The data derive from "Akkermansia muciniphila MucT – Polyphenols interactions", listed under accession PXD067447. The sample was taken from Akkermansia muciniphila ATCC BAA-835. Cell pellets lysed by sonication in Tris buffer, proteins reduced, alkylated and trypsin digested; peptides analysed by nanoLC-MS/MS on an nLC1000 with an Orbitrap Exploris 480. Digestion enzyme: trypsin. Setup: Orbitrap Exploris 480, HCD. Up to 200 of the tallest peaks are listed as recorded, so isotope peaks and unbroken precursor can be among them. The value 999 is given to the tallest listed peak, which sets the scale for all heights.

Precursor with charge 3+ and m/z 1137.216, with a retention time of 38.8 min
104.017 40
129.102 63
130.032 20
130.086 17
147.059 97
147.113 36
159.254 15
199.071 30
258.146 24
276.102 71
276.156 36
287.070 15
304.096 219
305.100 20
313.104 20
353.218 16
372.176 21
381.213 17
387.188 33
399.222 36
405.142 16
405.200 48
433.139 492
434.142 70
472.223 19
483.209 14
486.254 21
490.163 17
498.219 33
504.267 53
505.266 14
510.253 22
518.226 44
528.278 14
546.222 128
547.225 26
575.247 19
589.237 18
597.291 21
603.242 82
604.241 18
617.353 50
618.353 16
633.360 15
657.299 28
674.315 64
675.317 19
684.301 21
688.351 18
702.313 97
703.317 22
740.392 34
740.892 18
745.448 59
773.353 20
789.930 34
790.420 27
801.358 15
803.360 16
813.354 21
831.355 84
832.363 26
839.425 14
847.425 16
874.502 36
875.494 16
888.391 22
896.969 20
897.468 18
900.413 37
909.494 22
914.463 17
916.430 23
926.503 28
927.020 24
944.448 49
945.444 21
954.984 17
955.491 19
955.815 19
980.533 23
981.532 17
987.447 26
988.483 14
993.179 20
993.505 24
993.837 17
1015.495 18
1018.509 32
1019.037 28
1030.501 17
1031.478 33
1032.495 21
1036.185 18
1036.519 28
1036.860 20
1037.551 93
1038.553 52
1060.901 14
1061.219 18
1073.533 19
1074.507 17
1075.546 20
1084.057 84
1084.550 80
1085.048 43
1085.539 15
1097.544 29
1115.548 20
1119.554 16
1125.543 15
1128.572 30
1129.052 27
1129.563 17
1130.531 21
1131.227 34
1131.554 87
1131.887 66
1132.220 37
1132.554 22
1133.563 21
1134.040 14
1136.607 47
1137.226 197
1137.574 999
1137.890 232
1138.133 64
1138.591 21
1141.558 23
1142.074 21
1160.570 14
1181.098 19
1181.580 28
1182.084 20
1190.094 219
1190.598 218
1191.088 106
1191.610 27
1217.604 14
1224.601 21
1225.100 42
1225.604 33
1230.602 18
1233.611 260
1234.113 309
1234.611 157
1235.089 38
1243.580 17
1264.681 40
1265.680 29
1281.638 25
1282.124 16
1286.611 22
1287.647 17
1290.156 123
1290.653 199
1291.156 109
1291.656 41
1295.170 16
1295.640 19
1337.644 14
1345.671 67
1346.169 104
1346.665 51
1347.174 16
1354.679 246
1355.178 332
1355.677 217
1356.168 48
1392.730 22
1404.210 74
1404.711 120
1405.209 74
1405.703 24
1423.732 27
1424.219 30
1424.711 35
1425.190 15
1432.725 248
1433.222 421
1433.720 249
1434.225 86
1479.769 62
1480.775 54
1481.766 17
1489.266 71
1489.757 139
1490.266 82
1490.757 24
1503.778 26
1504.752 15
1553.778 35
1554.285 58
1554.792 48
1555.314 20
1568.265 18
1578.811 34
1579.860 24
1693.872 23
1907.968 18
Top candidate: C(+71.04)EELGVEISPDMKDVDVSQQVYEKLVEEK
Conf.: 0.70
Other contenders: -
Annotated peaks:
129.102	y1-H2O
130.086	y1-NH3
147.059	a1
147.113	y1
258.146	y2-H2O
276.102	a2
276.156	y2
304.096	b2
305.100	b2+i
372.176	internal EEL
387.188	y3-H2O
399.222	internal ELGV
405.142	a3
405.200	y3
433.139	b3
434.142	b3+i
472.223	internal PDMK
486.254	y4-H2O
504.267	y4
505.266	y4+i
518.226	a4
546.222	b4
547.225	b4+i
603.242	b5
604.241	b5+i
617.353	y5
618.353	y5+i
674.315	a6
675.317	a6+i
684.301	b6-H2O
688.351	y11-NH3^2
702.313	b6
703.317	b6+i
740.392	y12^2
740.892	y12^2+i
745.448	y6
789.930	y13^2
803.360	a7
813.354	b7-H2O
831.355	b7
832.363	b7+i
847.425	y14^2
874.502	y7
896.969	y15^2
897.468	y15^2+i
944.448	b8
945.444	b8+i
993.179	y26^3
993.505	y26^3+i
993.837	y26^3+2i
1031.478	b9
1036.185	y27^3
1036.519	y27^3+i
1036.860	y27^3+2i
1037.551	y8
1038.553	y8+i
1075.546	y18-NH3^2
1084.057	y18^2
1084.550	y18^2+i
1085.048	y18^2+2i
1131.227	precursor-H2O^3
1131.554	precursor-NH3^3
1131.887	precursor-NH3^3+i
1132.220	precursor-NH3^3+2i
1132.554	precursor-NH3^3+3i
1137.226	precursor^3
1141.558	y19^2
1181.098	y20-H2O^2
1181.580	y20-NH3^2
1182.084	y20-NH3^2+i
1190.094	y20^2
1190.598	y20^2+i
1224.601	y21-H2O^2
1225.100	y21-NH3^2
1225.604	y21-NH3^2+i
1233.611	y21^2
1234.113	y21^2+i
1234.611	y21^2+2i
1264.681	y10
1265.680	y10+i
1281.638	y22-NH3^2
1290.156	y22^2
1290.653	y22^2+i
1291.156	y22^2+2i
1291.656	y22^2+3i
1345.671	y23-H2O^2
1346.169	y23-H2O^2+i
1346.665	y23-H2O^2+2i
1347.174	y23-H2O^2+3i
1354.679	y23^2
1355.178	y23^2+i
1355.677	y23^2+2i
1356.168	y23^2+3i
1392.730	y11
1404.210	y24^2
1404.711	y24^2+i
1405.209	y24^2+2i
1405.703	y24^2+3i
1423.732	y25-H2O^2
1432.725	y25^2
1433.222	y25^2+i
1433.720	y25^2+2i
1434.225	y25^2+3i
1479.769	y12
1480.775	y12+i
1481.766	y12+2i
1489.266	y26^2
1489.757	y26^2+i
1490.266	y26^2+2i
1490.757	y26^2+3i
1553.778	y27^2
1554.285	y27^2+i
1554.792	y27^2+2i
1693.872	y14
1907.968	y16